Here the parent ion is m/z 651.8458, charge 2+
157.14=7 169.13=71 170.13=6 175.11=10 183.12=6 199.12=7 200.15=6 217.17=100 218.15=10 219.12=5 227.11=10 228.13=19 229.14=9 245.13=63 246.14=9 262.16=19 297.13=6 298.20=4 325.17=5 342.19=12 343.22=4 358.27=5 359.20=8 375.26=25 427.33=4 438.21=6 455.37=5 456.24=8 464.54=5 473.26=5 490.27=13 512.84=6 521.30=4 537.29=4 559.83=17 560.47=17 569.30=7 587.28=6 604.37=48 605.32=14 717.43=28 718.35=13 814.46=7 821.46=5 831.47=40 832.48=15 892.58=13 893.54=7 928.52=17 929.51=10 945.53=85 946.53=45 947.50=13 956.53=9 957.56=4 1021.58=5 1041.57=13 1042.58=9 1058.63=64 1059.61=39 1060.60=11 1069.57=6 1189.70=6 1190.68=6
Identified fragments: y_1-H2O (157.14), y_1 (175.11), a_2 (217.17), b_2-H2O (227.11), b_2 (245.13), y_2 (262.16), y_6²⁺ (359.20), y_3 (375.26), b_4-NH3 (455.37), y_4 (490.27), b_5-NH3 (569.30), y_5-NH3 (587.28), y_5 (604.37), y_5 iso1 (605.32), y_6 (717.43), y_6 iso1 (718.35), y_7-NH3 (814.46), y_7 (831.47), y_7 iso1 (832.48), b_8 (928.52), b_8 iso1 (929.51), y_8 (945.53), y_8 iso1 (946.53), b_9 (1041.57), b_9 iso1 (1042.58), y_9 (1058.63), y_9 iso1 (1059.61), y_10 (1189.70)
Candidates:
1. LMINNLNDISR 0.99
Mods: none
Matched intensity: 68%
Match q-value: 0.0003
Source protein: S-layer domain protein (Ccel_3397, B8I1Q0)
Stretches of unproven order: none

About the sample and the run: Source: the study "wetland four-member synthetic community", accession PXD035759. The sample: organism: Ruminiclostridium cellulolyticum + Desulfovibrio vulgaris + Methanospirillum hungatei + Methanosaeta concilii; strain: H10 + Hildenborough + JF-1 + GP6; material: cells (quad-culture cell pellet); medium: modified VM medium with 10 g/L cellulose. Peptides were generated by digestion with trypsin. For these measurements the instrument was LTQ Orbitrap Elite and fragmentation was done by HCD. MS2 resolution: low (0.5 m/z tolerance).